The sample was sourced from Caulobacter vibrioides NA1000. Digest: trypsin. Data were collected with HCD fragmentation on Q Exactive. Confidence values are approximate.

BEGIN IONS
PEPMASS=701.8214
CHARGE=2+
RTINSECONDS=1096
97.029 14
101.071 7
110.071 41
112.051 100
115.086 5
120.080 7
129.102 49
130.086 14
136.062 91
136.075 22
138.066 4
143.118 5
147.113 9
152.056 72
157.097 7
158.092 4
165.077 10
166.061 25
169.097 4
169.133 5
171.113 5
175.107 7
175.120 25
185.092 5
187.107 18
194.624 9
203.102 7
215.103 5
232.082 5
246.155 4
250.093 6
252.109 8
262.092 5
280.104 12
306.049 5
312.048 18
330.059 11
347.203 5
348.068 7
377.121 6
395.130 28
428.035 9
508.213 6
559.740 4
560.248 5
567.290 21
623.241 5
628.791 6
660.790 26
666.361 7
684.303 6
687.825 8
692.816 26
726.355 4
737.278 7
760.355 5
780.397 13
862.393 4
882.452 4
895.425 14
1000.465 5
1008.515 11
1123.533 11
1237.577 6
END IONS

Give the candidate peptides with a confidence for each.
(fo)-HNDLDNVGYTAR
Match probability: 0.90

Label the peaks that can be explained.
m/z 110.07: imm H
m/z 136.08: imm Y
m/z 138.07: a1
m/z 158.09: y1-NH3
m/z 166.06: b1
m/z 175.12: y1
m/z 246.16: y2
m/z 252.11: a2
m/z 262.09: b2-H2O
m/z 280.10: b2
m/z 347.20: y3
m/z 377.12: b3-H2O
m/z 395.13: b3
m/z 508.21: b4
m/z 567.29: y5
m/z 623.24: b5
m/z 666.36: y6
m/z 692.82: prec-H2O(2+)
m/z 737.28: b6
m/z 780.40: y7
m/z 895.43: y8
m/z 1008.52: y9
m/z 1123.53: y10
m/z 1237.58: y11

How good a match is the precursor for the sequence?
Referenced to the computed m/z of 701.8209, the error is +0.7 ppm.